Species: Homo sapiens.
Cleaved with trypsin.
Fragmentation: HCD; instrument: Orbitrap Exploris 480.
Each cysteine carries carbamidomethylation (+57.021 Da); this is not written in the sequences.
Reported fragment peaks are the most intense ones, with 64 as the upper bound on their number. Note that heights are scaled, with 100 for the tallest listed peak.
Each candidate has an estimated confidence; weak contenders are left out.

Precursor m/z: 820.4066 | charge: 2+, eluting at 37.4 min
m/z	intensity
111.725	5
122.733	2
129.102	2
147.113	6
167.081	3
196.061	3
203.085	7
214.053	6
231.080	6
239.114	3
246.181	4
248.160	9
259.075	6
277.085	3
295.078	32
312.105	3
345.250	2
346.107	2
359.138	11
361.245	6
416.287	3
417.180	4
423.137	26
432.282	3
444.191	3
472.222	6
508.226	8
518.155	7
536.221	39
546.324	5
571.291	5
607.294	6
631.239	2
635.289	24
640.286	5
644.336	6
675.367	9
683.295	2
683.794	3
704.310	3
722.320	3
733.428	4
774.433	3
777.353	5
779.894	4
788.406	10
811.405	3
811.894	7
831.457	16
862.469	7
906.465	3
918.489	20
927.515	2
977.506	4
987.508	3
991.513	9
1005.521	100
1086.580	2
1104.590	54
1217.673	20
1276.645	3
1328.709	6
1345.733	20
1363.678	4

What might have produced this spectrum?
- M[Oxidation]M[Oxidation]QLVSSGVENALTK, 99%

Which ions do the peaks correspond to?
147.113 is y1; 248.160 is y2; 361.245 is y3; 432.282 is y4; 546.324 is y5; 675.367 is y6; 774.433 is y7; 831.457 is y8; 918.489 is y9; 1005.521 is y10; 1104.590 is y11; 1217.673 is y12; 1345.733 is y13; 295.078 is b2; 423.137 is b3; 536.221 is b4; 635.289 is b5; 722.320 is b6; 129.102 is y1-H2O; 987.508 is y10-H2O; 1086.580 is y11-H2O; 1328.709 is y13-NH3; 231.080 is b2-CH4SO; 359.138 is b3-CH4SO; 472.222 is b4-CH4SO; 571.291 is b5-CH4SO; 704.310 is b6-H2O; 508.226 is a4; 607.294 is a5; 788.406 is parent-CH4SO^2; 811.405 is parent-H2O^2; 811.894 is parent-NH3^2
Likely interfering peptide: EM[Oxidation]SGDLEEGM[Oxidation]LAVVK, charge 2, m/z 820.38; its peaks: 246.181 is y2; 277.085 is b2; 345.250 is y3; 416.287 is y4; 733.428 is y7; 862.469 is y8; 991.513 is y9; 1276.645 is y12; 1363.678 is y13